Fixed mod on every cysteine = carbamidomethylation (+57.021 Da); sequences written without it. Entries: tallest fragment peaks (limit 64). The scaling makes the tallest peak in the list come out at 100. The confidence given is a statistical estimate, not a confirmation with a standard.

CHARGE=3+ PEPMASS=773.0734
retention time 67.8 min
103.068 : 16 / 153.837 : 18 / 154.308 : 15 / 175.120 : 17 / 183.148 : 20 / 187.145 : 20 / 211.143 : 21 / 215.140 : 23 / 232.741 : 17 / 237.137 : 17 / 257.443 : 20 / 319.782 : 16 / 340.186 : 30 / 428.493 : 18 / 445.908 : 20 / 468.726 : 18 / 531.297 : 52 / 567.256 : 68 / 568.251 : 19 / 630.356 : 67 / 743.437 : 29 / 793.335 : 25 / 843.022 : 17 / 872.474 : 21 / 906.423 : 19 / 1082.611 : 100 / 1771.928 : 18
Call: TADHAAPEITLDPLEIVGGEIR, probable
Calculated monoisotopic mass: 2316.1961 Da | Error: +1.0 ppm | Share of listed intensity explained: 69% | Bonds covered: 9 of 21 | From protein: Probable E3 ubiquitin-protein ligase HECTD4 (HECTD4, Q9Y4D8) | Species: Homo sapiens | Neutral mass: 2316.198 Da | Stretches of unproven order: T1-A6, P7-E8, T10-D12, P13-L14, G18-I21
Fragment assignments: y1 = 175.120; y5 = 531.297; y6 = 630.356; y7 = 743.437; y8 = 872.474; y10 = 1082.611; b6 = 567.256; b8 = 793.335; b9 = 906.423; internal PL-CO = 183.148; internal IT-CO = 187.145; internal PL = 211.143; internal IT = 215.140; internal PEI = 340.186

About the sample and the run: Source species: Homo sapiens. Biopsies homogenised in RIPA with inhibitors; pools of five per outcome separated by SDS-PAGE, lanes cut into horizontal slices, in-gel reduction, alkylation and trypsin digestion; nano-UHPLC-MS/MS on Q Exactive HF, label-free. Sample conditions: run type: fraction series; material: kidney cortex biopsy, pooled; fraction: gel slice 03. Protease for the digest: trypsin. What were the spectra measured on? Q Exactive HF.